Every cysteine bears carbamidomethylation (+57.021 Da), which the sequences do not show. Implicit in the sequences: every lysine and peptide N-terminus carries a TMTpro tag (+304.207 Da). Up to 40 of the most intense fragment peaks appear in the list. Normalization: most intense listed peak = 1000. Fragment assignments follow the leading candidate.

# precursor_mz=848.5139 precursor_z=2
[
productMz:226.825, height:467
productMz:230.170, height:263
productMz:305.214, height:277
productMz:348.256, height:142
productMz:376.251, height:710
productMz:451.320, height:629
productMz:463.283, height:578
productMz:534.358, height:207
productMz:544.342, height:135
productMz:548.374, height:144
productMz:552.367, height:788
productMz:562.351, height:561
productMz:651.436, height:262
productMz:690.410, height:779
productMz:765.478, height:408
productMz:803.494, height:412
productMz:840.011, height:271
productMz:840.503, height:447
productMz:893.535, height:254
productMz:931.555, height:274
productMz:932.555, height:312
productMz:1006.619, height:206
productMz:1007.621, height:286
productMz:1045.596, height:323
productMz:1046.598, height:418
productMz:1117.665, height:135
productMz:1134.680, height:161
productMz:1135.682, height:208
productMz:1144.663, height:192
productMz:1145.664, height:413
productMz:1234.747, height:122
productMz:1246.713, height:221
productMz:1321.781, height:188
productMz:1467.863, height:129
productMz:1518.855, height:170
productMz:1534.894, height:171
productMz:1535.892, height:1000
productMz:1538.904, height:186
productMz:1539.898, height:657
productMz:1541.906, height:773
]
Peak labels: 451.320: y1; 552.367: y2; 651.436: y3; 765.478: y4; 893.535: y5; 1006.619: y6; 1134.680: y7; 376.251: b1; 463.283: b2; 562.351: b3; 690.410: b4; 803.494: b5; 931.555: b6; 1045.596: b7; 1144.663: b8; 544.342: b3-18; 348.256: a1; 534.358: a3; 305.214: intact tag; 932.555: b6 13C; 1046.598: b7 13C; 1135.682: y7 13C
Candidate peptides:
- ASVQLQNVTK (0.99)
PTMs: only the fixed ones | Molecular formula: C62[13C]14H132N16[15N]4O22 | Bonds covered: 9 of 9 | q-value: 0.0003

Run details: Digestion enzyme: trypsin. The instrument in this experiment was Orbitrap Fusion Lumos.